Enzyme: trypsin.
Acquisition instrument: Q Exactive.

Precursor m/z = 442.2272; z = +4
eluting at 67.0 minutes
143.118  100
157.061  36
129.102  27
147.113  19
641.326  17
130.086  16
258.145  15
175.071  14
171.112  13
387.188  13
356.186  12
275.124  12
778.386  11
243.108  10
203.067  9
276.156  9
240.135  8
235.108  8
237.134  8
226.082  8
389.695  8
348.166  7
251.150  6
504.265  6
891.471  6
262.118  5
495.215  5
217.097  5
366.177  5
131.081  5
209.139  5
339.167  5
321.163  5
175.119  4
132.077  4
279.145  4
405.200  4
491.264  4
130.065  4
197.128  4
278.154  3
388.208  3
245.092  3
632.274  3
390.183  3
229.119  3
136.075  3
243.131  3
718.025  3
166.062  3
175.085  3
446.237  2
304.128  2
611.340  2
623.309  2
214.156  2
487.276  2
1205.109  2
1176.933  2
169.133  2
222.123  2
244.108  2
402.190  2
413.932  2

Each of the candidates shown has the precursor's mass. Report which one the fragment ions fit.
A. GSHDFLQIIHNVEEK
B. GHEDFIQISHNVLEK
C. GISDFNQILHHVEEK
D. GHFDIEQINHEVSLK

Option C. For the b and y ions, the match counts are 5 for A, 2 for B, 12 for C and 2 for D.

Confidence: confident
Interpreted peaks: y(1)-H2O+ (129.10); y(1)-NH3+ (130.09); a(2)+ (143.12); y(1)+ (147.11); b(2)+ (171.11); int SD-CO (175.07); int SD (203.07); int HV-CO (209.14); int VE (229.12); int HV (237.13); b(3)-H2O+ (240.14); int NQ (243.11); int LH (251.15); b(3)+ (258.15); int FN (262.12); int HH (275.12); y(2)+ (276.16); y(5)++ (321.16); int HVE-H2O (348.17); int HVE (366.18); y(3)-H2O+ (387.19); int LHH (388.21); y(6)++ (389.70); y(3)+ (405.20); y(7)++ (446.24); int LHHV (487.28); y(4)+ (504.27); y(5)-H2O+ (623.31); y(5)+ (641.33); y(6)+ (778.39); y(7)+ (891.47)